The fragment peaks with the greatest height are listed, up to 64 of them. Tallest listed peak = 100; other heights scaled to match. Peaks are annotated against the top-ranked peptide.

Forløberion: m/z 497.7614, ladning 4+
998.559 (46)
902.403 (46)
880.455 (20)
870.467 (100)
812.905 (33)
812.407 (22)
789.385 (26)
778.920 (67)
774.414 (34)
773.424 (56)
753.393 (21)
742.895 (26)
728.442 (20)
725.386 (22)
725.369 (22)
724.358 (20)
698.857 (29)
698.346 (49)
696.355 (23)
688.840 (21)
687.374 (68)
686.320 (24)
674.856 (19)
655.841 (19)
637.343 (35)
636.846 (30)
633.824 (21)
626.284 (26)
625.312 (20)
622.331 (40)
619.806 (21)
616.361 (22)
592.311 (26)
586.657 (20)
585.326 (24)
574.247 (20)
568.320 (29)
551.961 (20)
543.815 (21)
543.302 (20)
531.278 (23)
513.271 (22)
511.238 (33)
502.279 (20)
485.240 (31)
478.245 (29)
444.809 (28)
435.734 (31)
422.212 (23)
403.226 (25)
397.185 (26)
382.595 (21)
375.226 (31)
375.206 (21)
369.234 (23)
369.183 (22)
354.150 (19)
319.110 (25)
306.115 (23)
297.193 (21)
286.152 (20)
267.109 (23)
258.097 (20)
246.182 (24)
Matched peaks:
mz,ion
246.182,y(2) +VK
375.226,y(3) +E
773.424,y(8)
870.467,y(9) +P
435.734,y(9)^2
998.559,y(10) +K
568.320,y(11)^2 +H
636.846,y(12)^2 +H
778.920,y(15)^2 +GNI
319.110,b(3) +C(+71.04)GS
585.326,y(5)-17
397.185,internal PGGGQ
637.343,y(12)^2+i
Proposed peptide: C(+71.04)GSLGNIHHKPGGGQVEVK (very high)
Modified residues: propionamide on C1
Elemental formula: C84H138N28O26S
Calculated mass: 1987.0058 Da
Error: +5.4 ppm
Intensity explained: 29%
Cleavages seen: 9 of 18
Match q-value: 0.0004
Protein: Microtubule-associated protein tau (MAPT, P10636)
Organism: Homo sapiens
Precursor neutral mass: 1987.016 Da
Order not fixed by the main ion series: C1-S3, G5-I7, G12-V16, V18-K19

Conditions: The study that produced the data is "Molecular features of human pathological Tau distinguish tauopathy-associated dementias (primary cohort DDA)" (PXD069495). Sample source (organism): Homo sapiens. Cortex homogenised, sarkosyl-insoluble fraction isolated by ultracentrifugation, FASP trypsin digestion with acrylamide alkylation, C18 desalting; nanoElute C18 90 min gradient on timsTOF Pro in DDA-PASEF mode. The sample: material: cerebral cortex; clinical group: Alzheimer disease; extract: sarkosyl-insoluble fraction. Digestion protease: trypsin. MS used: timsTOF Pro.